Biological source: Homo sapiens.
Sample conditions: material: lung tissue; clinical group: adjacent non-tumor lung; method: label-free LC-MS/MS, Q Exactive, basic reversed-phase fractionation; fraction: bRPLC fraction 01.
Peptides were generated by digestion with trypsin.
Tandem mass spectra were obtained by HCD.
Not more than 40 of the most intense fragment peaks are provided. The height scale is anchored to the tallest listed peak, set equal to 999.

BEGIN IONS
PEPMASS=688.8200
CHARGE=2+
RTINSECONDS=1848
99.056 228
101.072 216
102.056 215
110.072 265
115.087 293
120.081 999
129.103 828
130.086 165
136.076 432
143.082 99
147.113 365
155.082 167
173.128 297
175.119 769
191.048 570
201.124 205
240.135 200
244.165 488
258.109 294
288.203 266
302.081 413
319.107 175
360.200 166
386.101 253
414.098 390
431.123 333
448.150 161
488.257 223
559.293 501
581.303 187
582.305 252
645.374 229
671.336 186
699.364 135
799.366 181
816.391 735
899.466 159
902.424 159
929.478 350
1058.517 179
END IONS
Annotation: y1 (175.119), y3 (360.200), y4 (488.257), y5 (559.293), y7 (816.391), y8 (929.478), y9 (1058.517), b1 (191.048), b2 (319.107), b3 (448.150), y7-NH3 (799.366), b2-NH3 (302.081), b3-NH3 (431.123), immonium Q (101.072), immonium E (102.056)
Match: [Carbamyl]-M[Oxidation]QELQEAQNAR, probability 0.90
Modifications: carbamylation on the N-terminus and oxidation on M1; Cleavages seen: 8 of 10; Protein: Tight junction protein 2 (TJP2, Q9UDY2); Neutral mass: 1375.625 Da